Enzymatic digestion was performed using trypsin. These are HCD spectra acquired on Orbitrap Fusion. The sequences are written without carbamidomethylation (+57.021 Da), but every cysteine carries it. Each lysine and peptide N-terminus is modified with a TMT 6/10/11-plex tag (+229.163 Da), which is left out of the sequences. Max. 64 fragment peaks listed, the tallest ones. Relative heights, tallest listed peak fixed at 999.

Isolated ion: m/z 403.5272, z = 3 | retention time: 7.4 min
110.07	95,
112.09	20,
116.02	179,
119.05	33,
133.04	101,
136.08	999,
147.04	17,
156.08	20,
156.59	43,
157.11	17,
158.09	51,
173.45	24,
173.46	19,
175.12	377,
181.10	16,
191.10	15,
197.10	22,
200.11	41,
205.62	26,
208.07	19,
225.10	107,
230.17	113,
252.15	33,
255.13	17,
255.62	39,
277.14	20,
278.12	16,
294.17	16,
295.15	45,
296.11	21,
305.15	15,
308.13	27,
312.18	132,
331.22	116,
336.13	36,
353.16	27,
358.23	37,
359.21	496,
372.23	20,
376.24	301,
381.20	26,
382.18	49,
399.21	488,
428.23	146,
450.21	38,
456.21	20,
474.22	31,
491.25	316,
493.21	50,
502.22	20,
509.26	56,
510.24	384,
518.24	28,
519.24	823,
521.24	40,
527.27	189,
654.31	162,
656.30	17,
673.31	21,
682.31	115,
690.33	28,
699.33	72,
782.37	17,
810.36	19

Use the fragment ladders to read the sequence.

With a charge of 3+, the precursor at m/z 403.5272 amounts to 1207.560 Da as a neutral molecule.

y-ion ladder, read starting at the C-terminus, from H2O plus a proton (19.018):
y1 175.12: +156.10 = R
y2 312.18: +137.06 = H
y3 399.21: +87.03 = S
y4 527.27: +128.06 = Q
y5 690.33: +163.06 = Y
MH+ minus the last y ion: 518.24 = tentatively C(+57.02) + E, after taking off the terminal +229.16, order unknown

b ions in order from the N-terminus, measured from a proton (1.007):
b1 359.21: +358.20 = E with the terminal +229.16
b2 519.24: +160.03 = C(+57.02)
b3 682.31: +163.07 = Y
b4 810.36: +128.05 = Q
Remaining mass between the last b ion and MH+ - H2O: 380.20 = residues left unassigned

The matched sequence, ECYQSHR, has a theoretical mass of 1207.561 Da.

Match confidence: 99%
Annotated peaks: [(175.12, "y1"), (312.18, "y2"), (156.59, "y2 2+"), (399.21, "y3"), (200.11, "y3 2+"), (527.27, "y4"), (690.33, "y5"), (359.21, "b1"), (519.24, "b2"), (682.31, "b3"), (810.36, "b4"), (157.11, "y1-H2O"), (158.09, "y1-NH3"), (294.17, "y2-H2O"), (295.15, "y2-NH3"), (381.20, "y3-H2O"), (382.18, "y3-NH3"), (191.10, "y3-H2O 2+"), (509.26, "y4-H2O"), (510.24, "y4-NH3"), (255.13, "y4-H2O 2+"), (255.62, "y4-NH3 2+"), (673.31, "y5-NH3"), (331.22, "a1"), (491.25, "a2"), (654.31, "a3"), (782.37, "a4"), (197.10, "int. SH-CO"), (225.10, "int. SH"), (353.16, "int. QSH"), (110.07, "imm. H"), (112.09, "imm. R-NH3"), (133.04, "imm. C(cam)"), (136.08, "imm. Y"), (230.17, "tag ion")]